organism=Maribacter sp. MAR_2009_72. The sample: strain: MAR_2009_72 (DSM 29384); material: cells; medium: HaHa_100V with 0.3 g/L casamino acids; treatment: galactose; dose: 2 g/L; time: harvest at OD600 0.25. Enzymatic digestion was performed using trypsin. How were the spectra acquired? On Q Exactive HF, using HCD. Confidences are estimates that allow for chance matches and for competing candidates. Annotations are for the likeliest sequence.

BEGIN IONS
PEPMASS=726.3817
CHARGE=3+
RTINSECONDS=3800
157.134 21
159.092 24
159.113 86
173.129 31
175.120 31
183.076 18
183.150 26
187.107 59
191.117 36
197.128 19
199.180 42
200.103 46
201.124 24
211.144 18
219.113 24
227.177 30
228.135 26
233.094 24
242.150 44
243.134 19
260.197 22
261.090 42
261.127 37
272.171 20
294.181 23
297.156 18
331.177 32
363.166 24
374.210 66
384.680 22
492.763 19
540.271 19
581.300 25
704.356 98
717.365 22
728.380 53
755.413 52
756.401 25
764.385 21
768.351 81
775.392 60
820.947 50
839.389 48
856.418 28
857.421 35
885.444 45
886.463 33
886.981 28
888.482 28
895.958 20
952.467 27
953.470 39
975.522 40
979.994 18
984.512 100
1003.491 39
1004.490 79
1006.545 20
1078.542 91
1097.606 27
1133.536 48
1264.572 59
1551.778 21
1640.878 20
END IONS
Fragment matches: 175.120 y1 | 768.351 y6 | 384.680 y6++ | 839.389 y7 | 952.467 y8 | 243.134 b4++ | 885.444 b8 | 984.512 b9 | 492.763 b9++ | 1097.606 b10 | 704.356 y6-CH4SO | 775.392 y7-CH4SO | 717.365 y13-NH3++ | 157.134 a2
Proposed peptide: LAHYIETGVIQIAPM[Oxidation]AFMR
Chance of being right: 0.60
Other contenders: LAHYIETGVIQIAPMAFM[Oxidation]R [0.30]
The doubt is over which residue is modified.